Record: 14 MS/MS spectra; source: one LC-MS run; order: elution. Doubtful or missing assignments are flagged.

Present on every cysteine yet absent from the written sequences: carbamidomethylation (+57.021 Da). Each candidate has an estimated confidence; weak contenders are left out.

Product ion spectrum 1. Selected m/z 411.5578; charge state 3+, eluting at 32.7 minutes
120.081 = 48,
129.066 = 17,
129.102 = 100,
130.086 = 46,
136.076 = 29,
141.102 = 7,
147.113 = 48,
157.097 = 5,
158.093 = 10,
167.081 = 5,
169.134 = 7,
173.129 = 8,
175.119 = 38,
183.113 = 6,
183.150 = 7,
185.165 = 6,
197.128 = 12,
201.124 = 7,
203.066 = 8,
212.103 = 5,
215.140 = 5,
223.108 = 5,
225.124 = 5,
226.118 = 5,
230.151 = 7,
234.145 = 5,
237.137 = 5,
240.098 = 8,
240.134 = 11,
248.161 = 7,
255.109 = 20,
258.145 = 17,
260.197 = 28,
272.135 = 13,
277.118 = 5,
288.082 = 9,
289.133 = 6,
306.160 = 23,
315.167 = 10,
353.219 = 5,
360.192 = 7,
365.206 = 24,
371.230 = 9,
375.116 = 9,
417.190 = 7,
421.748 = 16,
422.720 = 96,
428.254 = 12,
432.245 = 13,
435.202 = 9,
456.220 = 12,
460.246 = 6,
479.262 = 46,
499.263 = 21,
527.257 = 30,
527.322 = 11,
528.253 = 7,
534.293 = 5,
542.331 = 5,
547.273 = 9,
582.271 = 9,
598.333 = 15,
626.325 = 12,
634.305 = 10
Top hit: KELGVASDGDLK via the M+1 peak
P(correct): 99%
Elemental formula: C52H90N14O20 | Explained intensity: 35% | Bonds covered: 9 of 11
Peak assignments:
- 129.102: y1-H2O
- 130.086: y1-NH3
- 147.113: y1
- 230.151: a2
- 240.134: b2-H2O
- 258.145: b2
- 260.197: y2
- 288.082: internal DGD
- 315.167: internal GVAS
- 353.219: b3-H2O
- 371.230: b3
- 375.116: internal SDGD
- 428.254: b4
- 432.245: y4
- 527.322: b5
- 547.273: y5
- 634.305: y6

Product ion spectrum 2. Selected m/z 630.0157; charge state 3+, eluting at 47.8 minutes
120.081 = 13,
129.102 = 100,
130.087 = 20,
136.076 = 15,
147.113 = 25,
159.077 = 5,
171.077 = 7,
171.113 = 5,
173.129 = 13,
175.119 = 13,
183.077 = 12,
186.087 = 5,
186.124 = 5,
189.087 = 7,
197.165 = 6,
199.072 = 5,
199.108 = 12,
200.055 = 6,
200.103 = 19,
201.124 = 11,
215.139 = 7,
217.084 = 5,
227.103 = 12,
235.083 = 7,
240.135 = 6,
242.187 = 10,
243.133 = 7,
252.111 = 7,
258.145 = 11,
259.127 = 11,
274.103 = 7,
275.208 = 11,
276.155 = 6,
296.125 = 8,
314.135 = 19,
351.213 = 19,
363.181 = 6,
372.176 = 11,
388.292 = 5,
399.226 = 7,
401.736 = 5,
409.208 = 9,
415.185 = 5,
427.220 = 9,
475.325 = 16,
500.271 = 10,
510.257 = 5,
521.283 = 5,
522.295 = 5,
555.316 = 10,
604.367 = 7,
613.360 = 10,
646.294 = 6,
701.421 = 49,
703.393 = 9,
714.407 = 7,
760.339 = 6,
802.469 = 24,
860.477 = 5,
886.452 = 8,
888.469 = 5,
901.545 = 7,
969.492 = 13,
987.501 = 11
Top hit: KLEELTGN[+0.9840]TVTPESLKK
P(correct): 95%
Elemental formula: C82H142N20O30 | Mass error: +2.7 ppm | Explained intensity: 59% | Bonds covered: 13 of 16
Peak assignments:
- 129.102: y1-H2O
- 130.087: y1-NH3
- 147.113: y1
- 242.187: b2
- 274.103: internal TGN[+0.9840]
- 275.208: y2
- 296.125: internal PES-H2O
- 314.135: internal PES
- 351.213: y6^2
- 372.176: internal LEE
- 388.292: y3
- 399.226: internal TVTP
- 401.736: y7^2
- 415.185: internal TPES
- 427.220: internal VTPE
- 475.325: y4
- 500.271: b4
- 555.316: internal PESLK
- 604.367: y5
- 613.360: b5
- 701.421: y6
- 714.407: b6
- 802.469: y7
- 886.452: b8
- 901.545: y8
- 969.492: b9-H2O
- 987.501: b9

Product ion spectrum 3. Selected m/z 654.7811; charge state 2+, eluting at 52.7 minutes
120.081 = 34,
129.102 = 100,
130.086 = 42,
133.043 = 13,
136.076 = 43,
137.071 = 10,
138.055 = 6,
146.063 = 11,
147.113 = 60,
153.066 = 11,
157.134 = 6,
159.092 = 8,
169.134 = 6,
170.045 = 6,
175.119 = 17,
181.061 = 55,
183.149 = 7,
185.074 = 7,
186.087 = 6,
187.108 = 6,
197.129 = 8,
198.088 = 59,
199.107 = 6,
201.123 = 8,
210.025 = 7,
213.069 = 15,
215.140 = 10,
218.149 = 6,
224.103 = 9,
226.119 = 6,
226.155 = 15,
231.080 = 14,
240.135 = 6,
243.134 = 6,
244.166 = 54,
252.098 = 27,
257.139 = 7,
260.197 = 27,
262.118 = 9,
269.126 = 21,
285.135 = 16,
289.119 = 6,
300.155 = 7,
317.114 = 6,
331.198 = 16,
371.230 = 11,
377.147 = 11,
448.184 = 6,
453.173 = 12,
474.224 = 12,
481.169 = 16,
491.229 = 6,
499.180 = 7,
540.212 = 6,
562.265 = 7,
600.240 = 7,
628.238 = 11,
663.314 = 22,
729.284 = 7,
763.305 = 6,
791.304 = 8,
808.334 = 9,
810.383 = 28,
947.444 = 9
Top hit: [+26.0157]-M[+15.9949]GMHFTACSPK
P(correct): 80%
Could also be: anything else 20%
Peak assignments:
- 120.081: immonium F
- 129.102: y1-H2O
- 130.086: y1-NH3
- 133.043: immonium C(cam)
- 146.063: a1
- 147.113: y1
- 213.069: b2-H2O
- 226.155: y2-H2O
- 231.080: b2
- 244.166: y2
- 331.198: y3
- 474.224: y8^2
- 481.169: b4-H2O
- 491.229: y4
- 499.180: b4
- 562.265: y5
- 628.238: b5-H2O
- 663.314: y6
- 729.284: b6-H2O
- 810.383: y7
- 947.444: y8

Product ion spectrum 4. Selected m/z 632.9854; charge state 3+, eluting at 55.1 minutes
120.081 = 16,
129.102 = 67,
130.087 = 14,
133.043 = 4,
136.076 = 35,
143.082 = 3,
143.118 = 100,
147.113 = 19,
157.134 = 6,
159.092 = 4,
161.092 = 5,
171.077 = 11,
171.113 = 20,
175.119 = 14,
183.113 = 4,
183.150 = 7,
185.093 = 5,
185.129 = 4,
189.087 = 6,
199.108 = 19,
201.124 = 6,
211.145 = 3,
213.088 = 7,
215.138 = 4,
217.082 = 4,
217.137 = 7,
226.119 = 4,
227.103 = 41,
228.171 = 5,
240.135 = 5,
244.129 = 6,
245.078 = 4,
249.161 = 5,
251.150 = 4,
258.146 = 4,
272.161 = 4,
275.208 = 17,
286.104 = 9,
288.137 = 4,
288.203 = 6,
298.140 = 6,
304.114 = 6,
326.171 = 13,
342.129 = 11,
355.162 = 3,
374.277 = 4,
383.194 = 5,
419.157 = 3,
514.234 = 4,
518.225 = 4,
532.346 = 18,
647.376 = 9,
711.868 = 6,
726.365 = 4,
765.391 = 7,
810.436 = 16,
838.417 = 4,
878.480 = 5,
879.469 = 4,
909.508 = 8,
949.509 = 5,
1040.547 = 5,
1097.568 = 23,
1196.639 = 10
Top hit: GITSDPEVGMVYDGTVKK via the M+1 peak
P(correct): 99%
Elemental formula: C82H134N20O29S | Explained intensity: 79% | Bonds covered: 13 of 17
Peak assignments:
- 129.102: y1-H2O
- 130.087: y1-NH3
- 136.076: immonium Y
- 143.118: a2
- 147.113: y1
- 161.092: internal TS-CO
- 171.077: internal TS-H2O
- 171.113: b2
- 183.113: internal TV-H2O
- 185.093: internal DP-CO
- 189.087: internal TS
- 199.108: internal PE-CO
- 201.124: internal TV
- 213.088: internal DP
- 215.138: internal IT
- 227.103: internal PE
- 228.171: internal VK
- 240.135: internal GTV-H2O
- 258.146: internal GTV
- 272.161: b3
- 275.208: y2
- 286.104: internal TSD-H2O
- 288.137: internal VGM
- 304.114: internal TSD
- 326.171: internal PEV
- 342.129: internal DPE
- 374.277: y3
- 383.194: internal PEVG
- 514.234: internal PEVGM
- 532.346: y5
- 647.376: y6
- 711.868: y13^2
- 810.436: y7
- 909.508: y8
- 1040.547: y9
- 1097.568: y10
- 1196.639: y11

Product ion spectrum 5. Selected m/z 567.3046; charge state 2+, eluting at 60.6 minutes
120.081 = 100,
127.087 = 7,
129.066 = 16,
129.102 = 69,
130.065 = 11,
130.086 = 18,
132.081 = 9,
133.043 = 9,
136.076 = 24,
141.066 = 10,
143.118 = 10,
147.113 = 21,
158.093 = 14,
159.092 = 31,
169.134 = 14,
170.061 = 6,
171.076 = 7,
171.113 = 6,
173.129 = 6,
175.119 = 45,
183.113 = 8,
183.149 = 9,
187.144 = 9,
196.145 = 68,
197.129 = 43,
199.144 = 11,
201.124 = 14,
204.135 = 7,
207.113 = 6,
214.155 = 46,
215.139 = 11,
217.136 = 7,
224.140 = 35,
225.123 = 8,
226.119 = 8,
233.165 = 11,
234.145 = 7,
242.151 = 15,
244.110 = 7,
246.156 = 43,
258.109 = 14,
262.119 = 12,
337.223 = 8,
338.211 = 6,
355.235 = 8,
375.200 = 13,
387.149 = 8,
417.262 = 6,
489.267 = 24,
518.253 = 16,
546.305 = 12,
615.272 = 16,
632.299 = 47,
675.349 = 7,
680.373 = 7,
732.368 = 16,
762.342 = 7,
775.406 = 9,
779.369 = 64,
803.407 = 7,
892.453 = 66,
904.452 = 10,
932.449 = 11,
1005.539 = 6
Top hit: QLLFNE[+14.0157]EAR
P(correct): 90%
Elemental formula: C50H80N14O16 | Mass error: +6.1 ppm | Explained intensity: 50% | Bonds covered: 8 of 8
Peak assignments:
- 120.081: immonium F
- 158.093: y1-NH3
- 175.119: y1
- 214.155: a2
- 224.140: b2-H2O
- 225.123: b2-NH3
- 242.151: b2
- 246.156: y2
- 258.109: internal NE[+14.0157]
- 262.119: internal FN
- 337.223: b3-H2O
- 338.211: b3-NH3
- 355.235: b3
- 375.200: y3
- 387.149: internal NE[+14.0157]E
- 518.253: y4
- 615.272: y5-NH3
- 632.299: y5
- 762.342: y6-NH3
- 779.369: y6
- 892.453: y7
- 1005.539: y8

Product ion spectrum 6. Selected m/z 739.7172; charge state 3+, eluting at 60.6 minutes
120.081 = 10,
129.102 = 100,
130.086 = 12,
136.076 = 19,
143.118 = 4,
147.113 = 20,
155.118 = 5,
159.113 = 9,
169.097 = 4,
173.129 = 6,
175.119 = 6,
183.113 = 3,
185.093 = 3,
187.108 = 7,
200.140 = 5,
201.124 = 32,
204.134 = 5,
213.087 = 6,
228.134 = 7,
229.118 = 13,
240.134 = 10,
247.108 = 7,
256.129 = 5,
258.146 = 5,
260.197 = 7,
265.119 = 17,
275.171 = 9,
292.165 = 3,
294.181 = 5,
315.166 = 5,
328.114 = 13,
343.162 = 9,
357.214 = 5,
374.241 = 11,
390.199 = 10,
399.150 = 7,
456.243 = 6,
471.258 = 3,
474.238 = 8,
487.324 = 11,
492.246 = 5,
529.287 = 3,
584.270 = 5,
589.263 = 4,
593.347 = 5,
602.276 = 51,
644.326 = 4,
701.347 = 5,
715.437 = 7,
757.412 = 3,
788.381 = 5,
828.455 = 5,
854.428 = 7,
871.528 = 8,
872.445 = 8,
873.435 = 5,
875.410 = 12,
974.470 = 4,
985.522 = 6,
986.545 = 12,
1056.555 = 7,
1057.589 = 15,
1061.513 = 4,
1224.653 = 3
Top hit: DISEKPTTIAVSVSSVPDDAGK via the M+1 peak
P(correct): 99%
Elemental formula: C94H158N24O37 | Explained intensity: 56% | Bonds covered: 13 of 21
Peak assignments:
- 129.102: y1-H2O
- 130.086: y1-NH3
- 147.113: y1
- 187.108: y2-NH3
- 201.124: a2
- 204.134: y2
- 229.118: b2
- 258.146: y3-NH3
- 275.171: y3
- 328.114: internal PDD
- 357.214: internal AVSV
- 390.199: y4
- 399.150: internal PDDA
- 456.243: internal EKPT
- 584.270: y6-H2O
- 602.276: y6
- 701.347: y7
- 788.381: y8
- 854.428: b8-H2O
- 875.410: y9
- 974.470: y10
- 985.522: b9
- 1056.555: b10
- 1061.513: y11
- 1224.653: b12-H2O

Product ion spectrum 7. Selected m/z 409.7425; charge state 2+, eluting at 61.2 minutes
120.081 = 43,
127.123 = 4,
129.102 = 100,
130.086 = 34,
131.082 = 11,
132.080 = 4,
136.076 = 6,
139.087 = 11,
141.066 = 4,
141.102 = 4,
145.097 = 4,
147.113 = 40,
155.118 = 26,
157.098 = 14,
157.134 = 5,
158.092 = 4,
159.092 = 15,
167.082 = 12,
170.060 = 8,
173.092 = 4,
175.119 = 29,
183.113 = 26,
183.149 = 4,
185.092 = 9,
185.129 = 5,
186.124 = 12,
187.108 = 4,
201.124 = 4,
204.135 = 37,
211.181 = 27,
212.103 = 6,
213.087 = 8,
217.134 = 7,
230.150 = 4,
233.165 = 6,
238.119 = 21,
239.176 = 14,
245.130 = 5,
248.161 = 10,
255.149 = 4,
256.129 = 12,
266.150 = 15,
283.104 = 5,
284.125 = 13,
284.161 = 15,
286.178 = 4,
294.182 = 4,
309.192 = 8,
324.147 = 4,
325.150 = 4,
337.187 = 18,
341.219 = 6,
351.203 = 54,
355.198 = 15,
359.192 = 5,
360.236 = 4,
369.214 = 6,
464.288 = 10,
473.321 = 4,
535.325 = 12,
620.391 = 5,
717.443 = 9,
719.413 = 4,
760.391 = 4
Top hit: [+26.0157]-VGTAIFGK
P(correct): 90%
Mass error: +0.8 ppm | Explained intensity: 58% | Bonds covered: 6 of 7
Peak assignments:
- 120.081: immonium F
- 129.102: y1-H2O
- 130.086: y1-NH3
- 145.097: internal TA-CO
- 147.113: y1
- 155.118: a2
- 157.134: internal AI-CO
- 173.092: internal TA
- 183.113: b2
- 185.129: internal AI
- 186.124: y2-H2O
- 187.108: y2-NH3
- 204.135: y2
- 266.150: b3-H2O
- 284.161: b3
- 286.178: internal TAI
- 337.187: b4-H2O
- 351.203: y3
- 355.198: b4
- 464.288: y4
- 535.325: y5

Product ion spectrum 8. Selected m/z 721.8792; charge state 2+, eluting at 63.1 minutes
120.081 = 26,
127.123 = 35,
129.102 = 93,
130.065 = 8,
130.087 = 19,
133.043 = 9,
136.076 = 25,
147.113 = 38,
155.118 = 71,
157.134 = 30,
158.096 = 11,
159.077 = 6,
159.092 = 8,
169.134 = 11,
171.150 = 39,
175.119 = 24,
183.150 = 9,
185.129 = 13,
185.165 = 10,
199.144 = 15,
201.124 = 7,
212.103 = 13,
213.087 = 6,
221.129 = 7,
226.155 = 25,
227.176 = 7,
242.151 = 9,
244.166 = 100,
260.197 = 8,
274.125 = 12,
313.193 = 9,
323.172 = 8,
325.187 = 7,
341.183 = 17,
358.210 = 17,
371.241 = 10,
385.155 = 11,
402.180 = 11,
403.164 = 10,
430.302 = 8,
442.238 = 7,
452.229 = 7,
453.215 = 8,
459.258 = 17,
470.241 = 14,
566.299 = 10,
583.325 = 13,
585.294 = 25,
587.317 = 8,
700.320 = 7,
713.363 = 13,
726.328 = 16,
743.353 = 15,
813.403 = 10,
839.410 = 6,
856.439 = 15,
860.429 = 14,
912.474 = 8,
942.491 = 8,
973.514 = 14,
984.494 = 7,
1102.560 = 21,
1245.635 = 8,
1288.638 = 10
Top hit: [+26.0157]-KWELCLQTNPK
P(correct): 90%
Mass error: +3.5 ppm | Explained intensity: 65% | Bonds covered: 10 of 10
Peak assignments:
- 127.123: a1
- 129.102: y1-H2O
- 130.087: y1-NH3
- 133.043: immonium C(cam)
- 147.113: y1
- 155.118: b1
- 159.092: immonium W
- 212.103: internal NP
- 226.155: y2-H2O
- 242.151: internal LQ
- 244.166: y2
- 274.125: internal LC
- 341.183: y3-NH3
- 358.210: y3
- 385.155: internal ELC-H2O
- 402.180: internal CLQ
- 403.164: internal ELC
- 452.229: b3-H2O
- 453.215: b3-NH3
- 459.258: y4
- 470.241: b3
- 566.299: b4-NH3
- 583.325: b4
- 587.317: y5
- 713.363: p-NH3^2
- 726.328: b5-NH3
- 743.353: b5
- 839.410: b6-NH3
- 856.439: b6
- 860.429: y7
- 973.514: y8
- 984.494: b7
- 1102.560: y9
- 1288.638: y10

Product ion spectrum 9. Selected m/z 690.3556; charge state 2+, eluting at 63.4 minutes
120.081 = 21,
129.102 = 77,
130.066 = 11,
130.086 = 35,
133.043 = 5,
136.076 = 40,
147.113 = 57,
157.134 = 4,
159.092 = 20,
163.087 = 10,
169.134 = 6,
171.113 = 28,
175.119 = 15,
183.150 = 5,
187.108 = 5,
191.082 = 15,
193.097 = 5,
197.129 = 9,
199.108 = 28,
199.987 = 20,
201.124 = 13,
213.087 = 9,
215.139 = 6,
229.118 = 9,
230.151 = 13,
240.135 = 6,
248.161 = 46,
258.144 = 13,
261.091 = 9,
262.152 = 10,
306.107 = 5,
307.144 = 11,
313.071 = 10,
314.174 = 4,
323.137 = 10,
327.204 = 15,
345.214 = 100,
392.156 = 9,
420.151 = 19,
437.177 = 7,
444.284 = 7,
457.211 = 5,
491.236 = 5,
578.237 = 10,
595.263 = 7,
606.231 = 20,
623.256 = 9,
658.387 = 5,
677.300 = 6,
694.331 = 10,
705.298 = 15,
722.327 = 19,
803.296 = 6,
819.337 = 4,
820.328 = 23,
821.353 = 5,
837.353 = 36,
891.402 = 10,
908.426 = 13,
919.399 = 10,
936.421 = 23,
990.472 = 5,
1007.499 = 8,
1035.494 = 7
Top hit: KGDNWVDVVPTK and a sodium ion in place of a proton (+21.982 Da), position not fixed by the fragments
P(correct): 90%
Peak assignments:
- 129.102: y1-H2O
- 130.086: y1-NH3
- 147.113: y1
- 159.092: immonium W
- 169.134: internal VP-CO
- 171.113: internal PT-CO
- 197.129: internal VP
- 199.108: internal PT
- 230.151: y2-H2O
- 248.161: y2
- 306.107: b3-NH3
- 314.174: internal VDV
- 323.137: b3
- 327.204: y3-H2O
- 345.214: y3
- 420.151: b4-NH3
- 437.177: b4
- 444.284: y4
- 595.263: a5
- 606.231: b5-NH3
- 623.256: b5
- 694.331: a6
- 705.298: b6-NH3
- 722.327: b6
- 819.337: b7-H2O
- 820.328: b7-NH3
- 837.353: b7
- 908.426: a8
- 919.399: b8-NH3
- 936.421: b8
- 1007.499: a9
- 1035.494: b9

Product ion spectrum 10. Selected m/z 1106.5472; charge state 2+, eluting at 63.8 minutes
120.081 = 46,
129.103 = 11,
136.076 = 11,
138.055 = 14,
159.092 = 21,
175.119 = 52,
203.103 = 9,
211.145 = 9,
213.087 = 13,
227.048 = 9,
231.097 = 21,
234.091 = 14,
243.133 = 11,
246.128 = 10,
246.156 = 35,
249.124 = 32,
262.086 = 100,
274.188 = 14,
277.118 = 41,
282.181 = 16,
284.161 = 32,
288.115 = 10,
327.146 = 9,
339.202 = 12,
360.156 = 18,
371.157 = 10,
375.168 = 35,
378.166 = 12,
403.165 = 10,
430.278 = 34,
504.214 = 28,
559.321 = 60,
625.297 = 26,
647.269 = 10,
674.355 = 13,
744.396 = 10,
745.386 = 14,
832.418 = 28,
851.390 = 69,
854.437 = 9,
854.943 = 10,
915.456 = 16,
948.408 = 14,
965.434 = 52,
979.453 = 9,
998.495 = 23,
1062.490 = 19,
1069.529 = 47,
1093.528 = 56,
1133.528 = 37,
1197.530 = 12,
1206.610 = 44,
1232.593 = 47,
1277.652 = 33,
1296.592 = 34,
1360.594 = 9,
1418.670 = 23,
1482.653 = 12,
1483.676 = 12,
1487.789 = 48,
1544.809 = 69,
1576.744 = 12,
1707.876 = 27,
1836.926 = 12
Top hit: TCIEYGPLAIKNPESYEAR via the M+1 peak
P(correct): 99%
Elemental formula: C97H151N25O32S | Explained intensity: 50% | Bonds covered: 13 of 18
Peak assignments:
- 136.076: immonium Y
- 175.119: y1
- 211.145: internal PL
- 234.091: a2
- 243.133: internal IE
- 246.156: y2
- 262.086: b2
- 282.181: internal PLA
- 339.202: internal GPLA
- 375.168: b3
- 403.165: internal CIE
- 504.214: b4
- 625.297: y5
- 744.396: y13^2
- 851.390: y7
- 854.437: y15^2
- 854.943: y15^2 isotope
- 948.408: y8-NH3
- 965.434: y8
- 1093.528: y9
- 1206.610: y10
- 1277.652: y11
- 1487.789: y13
- 1544.809: y14
- 1707.876: y15
- 1836.926: y16

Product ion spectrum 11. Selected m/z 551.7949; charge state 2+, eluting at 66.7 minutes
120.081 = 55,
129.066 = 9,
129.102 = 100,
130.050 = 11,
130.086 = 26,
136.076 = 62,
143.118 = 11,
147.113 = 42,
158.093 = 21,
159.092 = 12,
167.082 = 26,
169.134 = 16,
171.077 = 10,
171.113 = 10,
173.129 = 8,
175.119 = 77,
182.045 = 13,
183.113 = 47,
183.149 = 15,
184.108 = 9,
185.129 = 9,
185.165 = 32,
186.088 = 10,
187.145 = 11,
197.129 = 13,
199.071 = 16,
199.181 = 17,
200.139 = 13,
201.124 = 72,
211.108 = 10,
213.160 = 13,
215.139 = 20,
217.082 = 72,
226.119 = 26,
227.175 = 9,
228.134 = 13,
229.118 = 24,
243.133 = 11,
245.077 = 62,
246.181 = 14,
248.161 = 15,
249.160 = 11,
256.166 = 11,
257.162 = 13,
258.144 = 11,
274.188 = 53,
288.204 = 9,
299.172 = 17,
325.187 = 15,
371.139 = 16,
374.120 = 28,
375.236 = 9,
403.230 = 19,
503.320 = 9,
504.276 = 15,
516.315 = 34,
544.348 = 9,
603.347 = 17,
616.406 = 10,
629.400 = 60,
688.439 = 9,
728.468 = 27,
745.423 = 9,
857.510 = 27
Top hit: DEEVLIEVR via the M+1 peak
P(correct): 99%
Elemental formula: C47H80N12O18 | Explained intensity: 33% | Bonds covered: 7 of 8
Peak assignments:
- 158.093: y1-NH3
- 175.119: y1
- 217.082: a2
- 245.077: b2
- 257.162: y2-NH3
- 274.188: y2
- 374.120: b3
- 403.230: y3
- 516.315: y4
- 629.400: y5
- 728.468: y6
- 857.510: y7

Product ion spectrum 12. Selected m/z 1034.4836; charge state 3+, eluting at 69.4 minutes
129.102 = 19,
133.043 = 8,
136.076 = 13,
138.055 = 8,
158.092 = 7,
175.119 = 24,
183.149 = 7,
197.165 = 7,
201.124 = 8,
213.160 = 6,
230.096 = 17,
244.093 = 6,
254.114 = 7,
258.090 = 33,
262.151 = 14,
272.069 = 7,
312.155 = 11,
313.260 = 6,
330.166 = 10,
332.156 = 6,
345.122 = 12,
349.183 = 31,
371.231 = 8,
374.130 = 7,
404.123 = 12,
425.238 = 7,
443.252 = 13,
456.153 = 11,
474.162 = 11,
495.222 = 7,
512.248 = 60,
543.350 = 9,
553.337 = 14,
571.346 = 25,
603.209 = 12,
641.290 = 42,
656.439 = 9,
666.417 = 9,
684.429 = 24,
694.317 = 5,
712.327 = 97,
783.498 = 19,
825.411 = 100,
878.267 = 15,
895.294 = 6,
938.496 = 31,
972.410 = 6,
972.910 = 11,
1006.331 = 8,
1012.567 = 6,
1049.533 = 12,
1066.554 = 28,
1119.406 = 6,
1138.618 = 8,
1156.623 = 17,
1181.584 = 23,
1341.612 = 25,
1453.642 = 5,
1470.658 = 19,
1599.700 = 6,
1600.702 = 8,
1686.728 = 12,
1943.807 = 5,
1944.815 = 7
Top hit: KIETVIVNDGSPCSEECDQIIAEYSSR via the M+2 peak
P(correct): 99%
Elemental formula: C128H207N35O50S2 | Explained intensity: 88% | Bonds covered: 20 of 26
Peak assignments:
- 133.043: immonium C(cam)
- 136.076: immonium Y
- 158.092: y1-NH3
- 175.119: y1
- 201.124: internal TV
- 213.160: internal VI
- 230.096: internal PC-CO
- 244.093: internal DQ
- 258.090: internal PC
- 262.151: y2
- 312.155: internal ETV-H2O
- 330.166: internal ETV
- 332.156: y3-NH3
- 345.122: internal SPC
- 349.183: y3
- 371.231: b3
- 374.130: internal NDGS
- 404.123: internal CDQ
- 443.252: internal IETV
- 474.162: internal PCSE
- 495.222: y4-NH3
- 512.248: y4
- 543.350: a5
- 553.337: b5-H2O
- 571.346: b5
- 603.209: internal PCSEE
- 641.290: y5
- 656.439: a6
- 666.417: b6-H2O
- 684.429: b6
- 694.317: y6-H2O
- 712.327: y6
- 783.498: b7
- 825.411: y7
- 938.496: y8
- 972.410: y16^2
- 972.910: y16^2 isotope
- 1012.567: b9
- 1049.533: y9-NH3
- 1066.554: y9
- 1138.618: b11-H2O
- 1156.623: b11
- 1181.584: y10
- 1341.612: y11
- 1470.658: y12
- 1599.700: y13
- 1600.702: y13 isotope
- 1686.728: y14
- 1943.807: y16
- 1944.815: y16 isotope

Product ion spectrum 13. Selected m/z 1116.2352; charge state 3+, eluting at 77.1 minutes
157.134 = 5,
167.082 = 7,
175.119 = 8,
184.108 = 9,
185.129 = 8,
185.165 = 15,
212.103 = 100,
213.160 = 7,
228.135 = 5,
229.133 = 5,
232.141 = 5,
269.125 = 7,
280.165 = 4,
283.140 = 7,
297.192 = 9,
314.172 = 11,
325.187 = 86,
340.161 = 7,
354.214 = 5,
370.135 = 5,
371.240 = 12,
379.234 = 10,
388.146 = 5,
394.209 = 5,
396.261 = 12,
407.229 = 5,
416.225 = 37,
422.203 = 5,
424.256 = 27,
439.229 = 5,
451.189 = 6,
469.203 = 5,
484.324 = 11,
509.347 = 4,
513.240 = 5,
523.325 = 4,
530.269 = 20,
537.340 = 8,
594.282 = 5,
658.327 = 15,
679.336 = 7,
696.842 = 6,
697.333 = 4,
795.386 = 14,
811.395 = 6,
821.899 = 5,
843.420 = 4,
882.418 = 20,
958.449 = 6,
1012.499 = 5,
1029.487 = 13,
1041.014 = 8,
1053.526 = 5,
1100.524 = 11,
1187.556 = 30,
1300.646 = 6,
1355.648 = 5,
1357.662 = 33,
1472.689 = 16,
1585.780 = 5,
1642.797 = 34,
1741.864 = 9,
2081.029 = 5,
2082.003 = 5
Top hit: VLPNLVGGSADLEGPNAVGLDGISAFSHQNPSGR via the M+1 peak
P(correct): 99%
Elemental formula: C144H229N43O49 | Explained intensity: 80% | Bonds covered: 22 of 33
Peak assignments:
- 175.119: y1
- 184.108: internal PN-CO
- 185.165: a2
- 212.103: internal PN
- 213.160: b2
- 228.135: internal NL
- 232.141: y2
- 269.125: internal GPN
- 283.140: internal PNA
- 325.187: internal LPN
- 340.161: internal QNP
- 396.261: a4
- 407.229: b4-NH3
- 416.225: y4
- 424.256: b4
- 439.229: internal PNAVG
- 509.347: a5
- 513.240: y5-NH3
- 530.269: y5
- 537.340: b5
- 594.282: y11^2
- 658.327: y6
- 679.336: y13^2
- 795.386: y7
- 821.899: y16^2
- 882.418: y8
- 1012.499: y20^2
- 1029.487: y9
- 1041.014: y21^2
- 1100.524: y10
- 1187.556: y11
- 1300.646: y12
- 1355.648: y28^2
- 1357.662: y13
- 1472.689: y14
- 1585.780: y15
- 1642.797: y16
- 1741.864: y17
- 2081.029: y21

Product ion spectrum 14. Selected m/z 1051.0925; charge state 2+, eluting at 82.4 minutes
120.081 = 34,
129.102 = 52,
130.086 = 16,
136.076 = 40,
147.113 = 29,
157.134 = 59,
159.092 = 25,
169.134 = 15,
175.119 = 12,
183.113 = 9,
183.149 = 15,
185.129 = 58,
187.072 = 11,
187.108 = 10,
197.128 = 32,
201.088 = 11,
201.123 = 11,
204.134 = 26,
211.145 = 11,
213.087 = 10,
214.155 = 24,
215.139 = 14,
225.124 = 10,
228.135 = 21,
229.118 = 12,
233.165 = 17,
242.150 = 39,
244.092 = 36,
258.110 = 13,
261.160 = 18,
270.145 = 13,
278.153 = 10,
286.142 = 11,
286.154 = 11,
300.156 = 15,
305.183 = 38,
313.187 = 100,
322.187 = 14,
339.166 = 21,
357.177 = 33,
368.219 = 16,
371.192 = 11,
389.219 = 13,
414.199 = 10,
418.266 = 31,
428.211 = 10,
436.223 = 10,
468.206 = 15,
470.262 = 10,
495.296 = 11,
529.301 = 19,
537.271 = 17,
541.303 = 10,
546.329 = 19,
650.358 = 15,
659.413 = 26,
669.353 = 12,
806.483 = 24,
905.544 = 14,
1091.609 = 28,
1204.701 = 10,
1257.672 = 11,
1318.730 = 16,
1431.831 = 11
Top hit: AIQINELNLGEVFLQLTGK via the M+1 peak
P(correct): 99%
Elemental formula: C95H158N24O29 | Explained intensity: 74% | Bonds covered: 14 of 18
Peak assignments:
- 120.081: immonium F
- 129.102: y1-H2O
- 130.086: y1-NH3
- 147.113: y1
- 157.134: a2
- 185.129: b2
- 187.072: internal GE
- 187.108: y2-NH3
- 197.128: internal LT-H2O
- 201.123: internal EV-CO
- 204.134: y2
- 214.155: internal IQ-CO
- 215.139: internal LT
- 228.135: internal IN
- 229.118: internal EV
- 233.165: internal FL-CO
- 242.150: internal IQ
- 244.092: internal NE
- 261.160: internal FL
- 286.142: internal GEV
- 300.156: internal LGE
- 305.183: y3
- 313.187: b3
- 339.166: internal INE-H2O
- 357.177: internal INE
- 389.219: internal FLQ
- 414.199: internal NLGE
- 418.266: y4
- 470.262: internal INEL
- 529.301: y5-NH3
- 546.329: y5
- 659.413: y6
- 669.353: b6
- 806.483: y7
- 905.544: y8
- 1091.609: y10
- 1204.701: y11
- 1318.730: y12
- 1431.831: y13

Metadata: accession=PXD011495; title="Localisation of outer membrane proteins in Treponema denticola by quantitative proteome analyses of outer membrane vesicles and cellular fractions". Biological source: Treponema denticola ATCC 35405. The sample: strain: ATCC 35405. The digesting enzyme was trypsin. These are HCD spectra acquired on Q Exactive.